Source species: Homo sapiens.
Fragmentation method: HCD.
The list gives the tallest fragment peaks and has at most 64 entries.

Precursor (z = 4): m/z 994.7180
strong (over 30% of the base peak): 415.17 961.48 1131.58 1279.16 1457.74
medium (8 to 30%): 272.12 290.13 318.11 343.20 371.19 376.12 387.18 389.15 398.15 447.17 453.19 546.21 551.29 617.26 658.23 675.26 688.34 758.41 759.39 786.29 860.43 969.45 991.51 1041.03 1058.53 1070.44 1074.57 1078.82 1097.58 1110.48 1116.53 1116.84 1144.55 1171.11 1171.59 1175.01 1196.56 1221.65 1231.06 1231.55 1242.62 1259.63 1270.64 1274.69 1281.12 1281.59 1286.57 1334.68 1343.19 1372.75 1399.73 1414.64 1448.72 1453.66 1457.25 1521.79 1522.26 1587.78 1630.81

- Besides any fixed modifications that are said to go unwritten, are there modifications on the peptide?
  No modification to report.

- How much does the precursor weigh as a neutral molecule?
  Neutral mass = 4 × (m/z − 1.00728) = 3974.843 Da.

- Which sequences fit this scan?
  NNWMEGAMEDLQDTFIVHTIEEIQGLTTAHEQFK
Match probability: 99%

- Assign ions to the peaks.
  318.11 -> internal-MEG | 371.19 -> y6-H2O++ | 376.12 -> internal-MED | 387.18 -> a3 | 389.15 -> internal-MEGA | 398.15 -> b3-NH3 | 415.17 -> b3 | 447.17 -> internal-WME | 546.21 -> b4 | 551.29 -> y4 | 658.23 -> b5-NH3 | 675.26 -> b5 | 688.34 -> y5 | 759.39 -> y6 | 786.29 -> b7-NH3 | 860.43 -> y7 | 961.48 -> y8 | 991.51 -> y17++ | 1041.03 -> y18++ | 1058.53 -> y27+++ | 1074.57 -> y9 | 1097.58 -> y19++ | 1131.58 -> y10 | 1171.11 -> y20++ | 1221.65 -> y21++ | 1242.62 -> y11-NH3 | 1259.63 -> y11 | 1270.64 -> y22-NH3++ | 1279.16 -> y22++ | 1334.68 -> y23-NH3++ | 1343.19 -> y23++ | 1399.73 -> y24++ | 1414.64 -> b24-NH3++ | 1448.72 -> y25-NH3++ | 1457.25 -> y25++ | 1457.74 -> y25++ isotope | 1521.79 -> y26++ | 1630.81 -> y14